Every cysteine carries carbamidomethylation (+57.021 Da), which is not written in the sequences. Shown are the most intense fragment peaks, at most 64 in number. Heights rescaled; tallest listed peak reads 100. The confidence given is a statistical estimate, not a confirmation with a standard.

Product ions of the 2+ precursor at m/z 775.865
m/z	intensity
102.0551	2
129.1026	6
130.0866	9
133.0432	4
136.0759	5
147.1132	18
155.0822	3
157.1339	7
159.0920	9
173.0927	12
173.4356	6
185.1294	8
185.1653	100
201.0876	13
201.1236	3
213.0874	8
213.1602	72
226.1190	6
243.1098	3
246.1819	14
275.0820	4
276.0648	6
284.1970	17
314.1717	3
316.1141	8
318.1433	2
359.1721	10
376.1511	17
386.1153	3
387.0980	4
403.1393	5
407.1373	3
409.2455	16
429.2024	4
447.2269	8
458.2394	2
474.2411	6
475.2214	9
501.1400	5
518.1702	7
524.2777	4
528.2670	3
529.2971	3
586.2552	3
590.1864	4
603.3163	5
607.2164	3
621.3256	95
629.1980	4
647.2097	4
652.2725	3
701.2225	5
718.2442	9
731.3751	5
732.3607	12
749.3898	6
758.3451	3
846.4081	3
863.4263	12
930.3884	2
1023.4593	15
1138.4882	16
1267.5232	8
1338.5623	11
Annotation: 102.0551 imm E, 129.1026 y(1)-H2O+, 130.0866 y(1)-NH3+, 133.0432 imm C(cam), 136.0759 imm Y, 147.1132 y(1)+, 157.1339 int(LA-CO), 173.0927 int(AE-CO), 185.1294 int(LA), 185.1653 a(2)+, 201.0876 int(AE), 213.0874 int(PD), 213.1602 b(2)+, 226.1190 int(QP), 243.1098 int(NQ), 246.1819 y(2)+, 275.0820 int(CN), 276.0648 int(DC), 284.1970 b(3)+, 314.1717 int(LAE), 316.1141 int(AED), 376.1511 int(PDY), 403.1393 int(CNQ), 409.2455 y(3)+, 429.2024 int(LAED), 475.2214 int(PDYV), 518.1702 int(DCNQ), 524.2777 y(4)+, 528.2670 b(5)+, 603.3163 y(5)-H2O+, 621.3256 y(5)+, 731.3751 y(6)-H2O+, 732.3607 y(6)-NH3+, 749.3898 y(6)+, 846.4081 y(7)-NH3+, 863.4263 y(7)+, 1023.4593 y(8)+, 1138.4882 y(9)+, 1267.5232 y(10)+, 1338.5623 y(11)+
Top candidate: VLAEDCNQPDYVK
Est. probability: 0.99
Chemical formula: C66H103N17O24S
Theoretical neutral mass: 1549.7083 Da
Matched intensity: 84%
Bond coverage: 11 of 12
Neutral mass: 1549.715 Da
Specificity: one end was not made by the enzyme

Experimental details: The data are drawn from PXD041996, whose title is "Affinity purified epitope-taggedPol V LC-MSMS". Species sampled: Arabidopsis thaliana. Sample conditions: strain: T87 cell line; material: cultured cells; genotype: stably expressing 3xFLAG-10xHis-NRPE1 and GFP; extract: anti-FLAG affinity purified Pol V complex; medium: JPL3 medium. The proteins had been digested by trypsin. Fragmentation: HCD; instrument: Q Exactive.